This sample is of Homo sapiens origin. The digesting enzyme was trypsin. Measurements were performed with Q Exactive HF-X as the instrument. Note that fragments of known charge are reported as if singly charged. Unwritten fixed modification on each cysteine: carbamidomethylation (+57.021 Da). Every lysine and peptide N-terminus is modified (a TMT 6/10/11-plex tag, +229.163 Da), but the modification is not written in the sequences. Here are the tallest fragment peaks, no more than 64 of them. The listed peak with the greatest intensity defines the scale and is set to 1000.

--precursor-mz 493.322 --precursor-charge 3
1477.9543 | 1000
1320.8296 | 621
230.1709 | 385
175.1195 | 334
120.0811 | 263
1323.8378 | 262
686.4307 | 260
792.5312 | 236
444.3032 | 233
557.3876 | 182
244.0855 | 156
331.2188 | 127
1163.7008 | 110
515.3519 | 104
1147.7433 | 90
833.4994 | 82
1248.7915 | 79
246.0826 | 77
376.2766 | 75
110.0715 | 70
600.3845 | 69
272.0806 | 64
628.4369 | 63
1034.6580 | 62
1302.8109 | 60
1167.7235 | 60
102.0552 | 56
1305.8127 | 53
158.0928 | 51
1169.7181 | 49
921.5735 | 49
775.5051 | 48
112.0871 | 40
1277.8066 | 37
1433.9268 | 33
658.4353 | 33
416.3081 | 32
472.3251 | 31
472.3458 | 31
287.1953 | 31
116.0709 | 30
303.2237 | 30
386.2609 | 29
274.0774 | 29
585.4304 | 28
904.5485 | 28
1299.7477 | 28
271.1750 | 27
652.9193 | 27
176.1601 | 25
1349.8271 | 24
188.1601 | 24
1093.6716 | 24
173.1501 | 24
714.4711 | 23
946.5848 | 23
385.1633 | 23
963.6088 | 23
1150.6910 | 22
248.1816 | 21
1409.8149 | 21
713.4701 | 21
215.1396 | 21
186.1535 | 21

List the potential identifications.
{"TLLEFLKR": "99%"}

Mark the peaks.
175.12 [y1 +R] | 792.53 [y4 +FLK] | 921.57 [y5 +E] | 1034.66 [y6 +L] | 1147.74 [y7 +L] | 331.22 [b1 +T] | 444.30 [b2 +L] | 557.39 [b3 +L] | 686.43 [b4 +E] | 833.50 [b5 +F] | 946.58 [b6 +L] | 158.09 [y1-NH3] | 515.35 [y2-NH3] | 628.44 [y3-NH3] | 775.51 [y4-NH3] | 904.55 [y5-NH3] | 303.22 [a1] | 416.31 [a2] | 658.44 [a4] | 1477.95 [precursor] | 102.06 [imm(E)] | 112.09 [imm(R-NH3)] | 120.08 [imm(F)] | 230.17 [cleaved tag]

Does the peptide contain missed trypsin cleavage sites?
The peptide has 1, after K7.